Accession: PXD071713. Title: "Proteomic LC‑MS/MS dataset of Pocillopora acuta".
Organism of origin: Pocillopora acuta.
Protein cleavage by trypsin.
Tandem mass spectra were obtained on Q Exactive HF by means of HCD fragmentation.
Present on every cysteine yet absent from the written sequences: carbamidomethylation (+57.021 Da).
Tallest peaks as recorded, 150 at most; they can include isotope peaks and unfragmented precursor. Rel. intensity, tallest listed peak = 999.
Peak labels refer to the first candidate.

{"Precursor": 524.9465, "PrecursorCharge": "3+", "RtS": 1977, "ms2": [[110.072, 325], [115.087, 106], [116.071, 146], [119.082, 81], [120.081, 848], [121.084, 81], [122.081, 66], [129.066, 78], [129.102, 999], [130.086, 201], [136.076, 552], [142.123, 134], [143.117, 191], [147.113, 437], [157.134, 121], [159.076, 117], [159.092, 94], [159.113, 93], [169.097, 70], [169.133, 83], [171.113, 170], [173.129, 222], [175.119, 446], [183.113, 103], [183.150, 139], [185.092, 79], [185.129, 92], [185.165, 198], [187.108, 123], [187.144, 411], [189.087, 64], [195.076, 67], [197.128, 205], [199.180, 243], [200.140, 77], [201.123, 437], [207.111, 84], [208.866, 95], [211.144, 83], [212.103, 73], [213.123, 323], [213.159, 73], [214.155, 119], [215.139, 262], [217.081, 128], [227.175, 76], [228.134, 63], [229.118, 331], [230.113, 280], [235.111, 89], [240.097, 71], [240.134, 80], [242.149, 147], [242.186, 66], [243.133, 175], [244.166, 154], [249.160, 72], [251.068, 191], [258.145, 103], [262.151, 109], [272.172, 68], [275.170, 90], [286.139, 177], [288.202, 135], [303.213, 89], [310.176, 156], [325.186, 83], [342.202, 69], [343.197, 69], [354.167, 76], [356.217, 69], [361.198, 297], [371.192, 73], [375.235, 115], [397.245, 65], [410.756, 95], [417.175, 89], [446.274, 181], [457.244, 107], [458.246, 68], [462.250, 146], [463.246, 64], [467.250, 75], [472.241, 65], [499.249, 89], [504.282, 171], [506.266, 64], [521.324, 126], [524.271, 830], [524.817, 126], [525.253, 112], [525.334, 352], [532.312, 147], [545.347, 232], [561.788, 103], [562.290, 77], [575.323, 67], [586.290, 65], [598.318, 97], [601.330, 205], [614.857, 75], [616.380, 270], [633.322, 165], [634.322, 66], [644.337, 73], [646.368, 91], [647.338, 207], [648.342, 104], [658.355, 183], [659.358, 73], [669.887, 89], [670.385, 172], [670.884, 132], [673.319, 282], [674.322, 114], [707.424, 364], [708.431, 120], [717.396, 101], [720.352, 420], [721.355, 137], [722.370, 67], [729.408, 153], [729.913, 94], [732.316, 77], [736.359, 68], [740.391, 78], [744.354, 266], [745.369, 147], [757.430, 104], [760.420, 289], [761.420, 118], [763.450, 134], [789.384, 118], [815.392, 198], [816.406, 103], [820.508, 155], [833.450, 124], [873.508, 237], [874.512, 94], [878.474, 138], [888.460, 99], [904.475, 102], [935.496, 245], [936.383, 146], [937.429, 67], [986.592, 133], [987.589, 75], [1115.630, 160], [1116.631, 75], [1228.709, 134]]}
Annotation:
ion	m/z
y(1)	175.119
y(2)	262.151
y(3)	375.235
y(4)	504.282
y(5)	633.322
y(6)	720.352
y(8)	904.475
b(2)	242.149
b(3)	371.192
b(4)	499.249
b(5)	598.318
b(7)	740.391
y(7)-NH3	816.406
b(3)-NH3	354.167
a(2)	214.155
a(3)	343.197
y(5)+i	634.322
y(6)+i	721.355
Proposed peptide: LQEQVAALSEELSR - probable
Calculated mass: 1571.8155 Da
Mass error: +1.4 ppm
Intensity explained: 11%
Backbone bonds with an ion: 12 of 13
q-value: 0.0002
Residues the ladder does not order: L1-Q2